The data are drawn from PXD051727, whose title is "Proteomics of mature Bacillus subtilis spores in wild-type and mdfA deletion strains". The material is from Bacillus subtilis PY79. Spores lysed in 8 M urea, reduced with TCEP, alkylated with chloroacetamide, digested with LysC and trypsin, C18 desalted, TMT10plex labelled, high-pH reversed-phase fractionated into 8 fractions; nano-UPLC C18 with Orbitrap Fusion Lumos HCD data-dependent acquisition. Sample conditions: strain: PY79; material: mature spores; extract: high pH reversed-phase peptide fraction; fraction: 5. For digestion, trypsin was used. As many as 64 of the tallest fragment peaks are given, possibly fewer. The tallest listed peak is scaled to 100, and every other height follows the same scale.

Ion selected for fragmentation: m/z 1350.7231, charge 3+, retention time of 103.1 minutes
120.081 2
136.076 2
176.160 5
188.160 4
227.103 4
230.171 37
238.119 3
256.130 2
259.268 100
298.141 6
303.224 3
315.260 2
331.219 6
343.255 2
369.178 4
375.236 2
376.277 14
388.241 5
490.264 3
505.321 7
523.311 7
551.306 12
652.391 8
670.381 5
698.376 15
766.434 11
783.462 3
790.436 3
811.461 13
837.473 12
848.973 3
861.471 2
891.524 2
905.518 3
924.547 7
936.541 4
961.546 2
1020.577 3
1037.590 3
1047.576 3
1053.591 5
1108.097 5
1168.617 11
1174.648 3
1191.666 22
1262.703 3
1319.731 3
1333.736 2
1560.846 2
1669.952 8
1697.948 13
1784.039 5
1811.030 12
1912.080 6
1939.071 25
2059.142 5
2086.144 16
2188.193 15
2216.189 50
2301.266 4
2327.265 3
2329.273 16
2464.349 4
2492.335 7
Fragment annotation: 376.28 = y1+ | 505.32 = y2+ | 652.39 = y3+ | 766.43 = y4+ | 837.47 = y5+ | 936.54 = y6+ | 1037.59 = y7+ | 1191.67 = y9+ | 1262.70 = y10+ | 1333.74 = y11+ | 331.22 = b1+ | 388.24 = b2+ | 551.31 = b3+ | 698.38 = b4+ | 811.46 = b5+ | 924.55 = b6+ | 1053.59 = b7+ | 1168.62 = b8+ | 848.97 = b11++ | 905.52 = b12++ | 1939.07 = b13+ | 2086.14 = b14+ | 1108.10 = b15++ | 1174.65 = y9-NH3+ | 303.22 = a1+ | 523.31 = a3+ | 670.38 = a4+ | 783.46 = a5+ | 238.12 = int(PGT-H2O) | 256.13 = int(PGT) | 298.14 = int(PEA) | 369.18 = int(PEAA) | 120.08 = immonium F | 136.08 = immonium Y | 230.17 = tag ion
Shortlist:
  [TMT6plex]-TGYFLLEDGNK[TMT6plex]IEFELYPEAAPGTVANFEK[TMT6plex]	0.99
Bond coverage: 23 of 29
Protein match: Peptidyl-prolyl cis-trans isomerase B (ppiB, P35137)
Protein's organism: Bacillus subtilis